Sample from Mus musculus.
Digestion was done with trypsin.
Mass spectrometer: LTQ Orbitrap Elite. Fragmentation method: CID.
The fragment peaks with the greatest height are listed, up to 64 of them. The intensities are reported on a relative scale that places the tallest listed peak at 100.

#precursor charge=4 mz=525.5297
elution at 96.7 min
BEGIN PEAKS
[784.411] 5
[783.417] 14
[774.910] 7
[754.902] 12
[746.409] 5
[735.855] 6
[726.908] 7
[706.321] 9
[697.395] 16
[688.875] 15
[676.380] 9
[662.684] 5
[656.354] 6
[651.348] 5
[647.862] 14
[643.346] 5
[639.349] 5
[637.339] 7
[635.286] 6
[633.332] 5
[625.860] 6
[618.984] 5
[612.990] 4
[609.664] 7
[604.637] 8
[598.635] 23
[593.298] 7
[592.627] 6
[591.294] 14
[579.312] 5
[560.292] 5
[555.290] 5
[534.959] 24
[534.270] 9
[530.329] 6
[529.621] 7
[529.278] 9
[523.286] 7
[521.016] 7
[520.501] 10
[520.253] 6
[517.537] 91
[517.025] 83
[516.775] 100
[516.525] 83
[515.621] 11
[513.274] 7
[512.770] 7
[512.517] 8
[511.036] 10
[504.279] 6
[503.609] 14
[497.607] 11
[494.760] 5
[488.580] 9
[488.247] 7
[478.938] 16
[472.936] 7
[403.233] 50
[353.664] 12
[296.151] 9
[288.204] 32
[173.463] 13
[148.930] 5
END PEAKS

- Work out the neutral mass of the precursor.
  2098.090 Da, found by subtracting 1.00728 from the m/z and multiplying the difference by 4.

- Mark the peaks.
  288.204 is y2 +LR; 403.233 is y3 +D; 534.270 is y4 +M; 591.294 is y5 +G; 296.151 is y5++; 706.321 is y6 +D; 353.664 is y6++; 529.278 is y14+++; 609.664 is y16+++ +LK; 643.346 is y17+++ +T; 647.862 is b12++; 697.395 is b13++ +V; 754.902 is b14++ +D; 503.609 is b14+++; 783.417 is b15++ +G; 604.637 is b17+++ +MD; 651.348 is b7-NH3; 639.349 is b12-NH3++; 688.875 is b13-NH3++; 774.910 is b15-NH3++

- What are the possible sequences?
  1. NGTLKPGDRIIEVDGMDLR | firm

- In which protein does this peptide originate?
  Multiple PDZ domain protein (Mpdz, Q8VBX6), residues 1187 to 1205.

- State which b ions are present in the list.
  b12, b13, b14, b15 and b17.

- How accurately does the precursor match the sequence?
  Theory gives m/z 525.5283; the error is then +2.7 ppm.